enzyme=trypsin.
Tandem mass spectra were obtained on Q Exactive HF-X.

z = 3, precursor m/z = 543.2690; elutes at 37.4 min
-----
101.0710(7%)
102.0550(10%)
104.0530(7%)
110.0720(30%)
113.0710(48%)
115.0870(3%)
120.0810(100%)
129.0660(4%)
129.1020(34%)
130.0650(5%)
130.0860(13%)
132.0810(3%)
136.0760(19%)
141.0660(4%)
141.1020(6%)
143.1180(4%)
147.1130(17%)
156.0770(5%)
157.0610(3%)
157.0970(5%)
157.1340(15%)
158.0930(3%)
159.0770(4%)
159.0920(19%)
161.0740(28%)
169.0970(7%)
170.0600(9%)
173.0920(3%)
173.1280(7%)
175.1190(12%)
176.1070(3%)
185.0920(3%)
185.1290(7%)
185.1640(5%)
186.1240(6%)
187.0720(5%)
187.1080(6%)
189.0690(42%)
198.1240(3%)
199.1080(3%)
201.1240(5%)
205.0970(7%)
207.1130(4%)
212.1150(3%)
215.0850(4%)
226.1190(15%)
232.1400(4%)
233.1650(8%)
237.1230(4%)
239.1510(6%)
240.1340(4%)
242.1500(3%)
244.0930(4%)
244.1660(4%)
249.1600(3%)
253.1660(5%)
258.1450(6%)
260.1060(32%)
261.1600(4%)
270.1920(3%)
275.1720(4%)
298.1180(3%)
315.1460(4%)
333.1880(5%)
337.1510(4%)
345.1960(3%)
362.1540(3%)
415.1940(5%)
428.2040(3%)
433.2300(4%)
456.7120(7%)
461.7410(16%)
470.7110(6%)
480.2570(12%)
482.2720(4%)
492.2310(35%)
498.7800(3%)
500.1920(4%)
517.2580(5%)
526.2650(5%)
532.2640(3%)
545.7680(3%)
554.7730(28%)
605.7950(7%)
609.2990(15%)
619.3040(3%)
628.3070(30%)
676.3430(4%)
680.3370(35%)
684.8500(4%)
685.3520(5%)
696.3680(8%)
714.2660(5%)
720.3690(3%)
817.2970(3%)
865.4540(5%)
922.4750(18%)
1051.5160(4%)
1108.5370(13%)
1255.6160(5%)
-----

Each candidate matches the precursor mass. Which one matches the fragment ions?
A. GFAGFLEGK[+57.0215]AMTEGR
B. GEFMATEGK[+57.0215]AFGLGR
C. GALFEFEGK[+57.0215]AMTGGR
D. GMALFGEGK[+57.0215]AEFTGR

D. Matched b and y fragment ions: 3 for A, 3 for B, 4 for C and 20 for D.

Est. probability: 90%
Fragment annotation: 175.1190: y1, 232.1400: y2, 333.1880: y3, 480.2570: y4, 609.2990: y5, 680.3370: y6, 865.4540: y7, 433.2300: y7^2+, 922.4750: y8, 461.7410: y8^2+, 1051.5160: y9, 526.2650: y9^2+, 1108.5370: y10, 554.7730: y10^2+, 1255.6160: y11, 628.3070: y11^2+, 684.8500: y12^2+, 720.3690: y13^2+, 189.0690: b2, 260.1060: b3, 158.0930: y1-17, 517.2580: y9-18^2+, 545.7680: y10-18^2+, 619.3040: y11-18^2+, 161.0740: a2, 141.0660: int(TG-18), 157.1340: int(AL-28), 159.0770: int(TG), 185.1290: int(AL), 187.0720: int(GE), 205.0970: int(FG), 233.1650: int(LF-28), 244.0930: int(GEG), 261.1600: int(LF), 102.0550: Imm-E, 104.0530: Imm-M, 120.0810: Imm-F, 685.3520: y12^2+ isotope